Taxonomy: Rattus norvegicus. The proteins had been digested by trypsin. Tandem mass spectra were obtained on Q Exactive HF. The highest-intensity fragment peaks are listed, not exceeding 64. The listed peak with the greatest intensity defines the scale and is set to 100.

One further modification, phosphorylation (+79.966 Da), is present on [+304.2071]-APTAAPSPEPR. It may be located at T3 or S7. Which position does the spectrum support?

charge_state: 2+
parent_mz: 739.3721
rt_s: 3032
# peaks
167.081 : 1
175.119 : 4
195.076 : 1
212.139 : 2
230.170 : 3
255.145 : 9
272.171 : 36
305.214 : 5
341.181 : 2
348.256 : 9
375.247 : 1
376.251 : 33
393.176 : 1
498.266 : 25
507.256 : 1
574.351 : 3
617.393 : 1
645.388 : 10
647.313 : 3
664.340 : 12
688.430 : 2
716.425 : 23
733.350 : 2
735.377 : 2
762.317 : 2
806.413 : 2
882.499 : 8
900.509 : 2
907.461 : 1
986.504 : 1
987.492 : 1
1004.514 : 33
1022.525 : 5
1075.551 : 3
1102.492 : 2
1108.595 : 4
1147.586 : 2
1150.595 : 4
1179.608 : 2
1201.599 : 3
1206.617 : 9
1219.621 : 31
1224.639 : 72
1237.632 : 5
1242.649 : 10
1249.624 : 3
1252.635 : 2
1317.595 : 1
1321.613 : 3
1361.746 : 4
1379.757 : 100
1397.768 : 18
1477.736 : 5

The location is S7: [+304.2071]-APTAAPS[+79.9663]PEPR. The ions b3 at 574.351, b4 at 645.388 and b5 at 716.425 fit S7 and not T3.

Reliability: secure, 99%
Peak assignments:
m/z 175.12: y1
m/z 255.15: y2-NH3
m/z 272.17: y2
m/z 305.21: intact tag
m/z 341.18: internal PTAA
m/z 348.26: a1
m/z 376.25: b1
m/z 498.27: y4
m/z 574.35: b3
m/z 617.39: a4
m/z 645.39: b4
m/z 664.34: y6-H3PO4
m/z 688.43: a5
m/z 716.43: b5
m/z 735.38: y7-H3PO4
m/z 762.32: y6
m/z 806.41: y8-H3PO4
m/z 882.50: b7-H3PO4
m/z 907.46: y9-H3PO4
m/z 1004.51: y10-H3PO4
m/z 1102.49: y10
m/z 1108.60: b9-H3PO4
m/z 1477.74: precursor